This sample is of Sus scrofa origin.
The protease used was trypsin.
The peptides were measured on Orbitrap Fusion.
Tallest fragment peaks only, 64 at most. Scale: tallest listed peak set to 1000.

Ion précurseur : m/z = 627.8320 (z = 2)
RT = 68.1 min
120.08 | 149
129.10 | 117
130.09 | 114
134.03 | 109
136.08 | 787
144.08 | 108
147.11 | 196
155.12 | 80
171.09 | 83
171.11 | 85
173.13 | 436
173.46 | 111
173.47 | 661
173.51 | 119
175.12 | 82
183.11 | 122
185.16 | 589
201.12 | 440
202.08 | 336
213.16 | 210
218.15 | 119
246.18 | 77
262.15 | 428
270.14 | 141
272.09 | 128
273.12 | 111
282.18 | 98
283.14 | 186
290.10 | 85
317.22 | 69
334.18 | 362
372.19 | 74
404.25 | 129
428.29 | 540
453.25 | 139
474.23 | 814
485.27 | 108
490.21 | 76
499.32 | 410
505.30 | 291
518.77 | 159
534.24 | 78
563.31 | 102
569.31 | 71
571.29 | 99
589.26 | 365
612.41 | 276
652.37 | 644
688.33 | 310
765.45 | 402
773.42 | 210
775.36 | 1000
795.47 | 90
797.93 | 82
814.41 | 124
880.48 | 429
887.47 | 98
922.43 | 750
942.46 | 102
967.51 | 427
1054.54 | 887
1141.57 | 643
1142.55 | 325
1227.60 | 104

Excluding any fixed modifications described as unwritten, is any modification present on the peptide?
Negative.

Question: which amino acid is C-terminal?
Lysine, symbol K.

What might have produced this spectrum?
LSSSDLFTSAVK
Confidence: 99%

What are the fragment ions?
1054.54 y10; 652.37 y6; 1141.57 y11; 201.12 b2; 173.13 a2; 880.48 y8; 967.51 y9; 765.45 y7; 505.30 y5; 147.11 y1; 518.77 y10-H2O++; 120.08 imm. F; 270.14 b3-H2O; 404.25 y4; 272.09 SSD-H2O internal; 183.11 b2-H2O; 129.10 y1-H2O; 130.09 y1-NH3; 571.29 y11++; 290.10 SSD internal; 246.18 y2; 490.21 b5; 317.22 y3

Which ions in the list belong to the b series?
b2 and b5.

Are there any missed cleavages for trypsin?
None.

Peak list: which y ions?
y1, y2, y3, y4, y5, y6, y7, y8, y9, y10 and y11.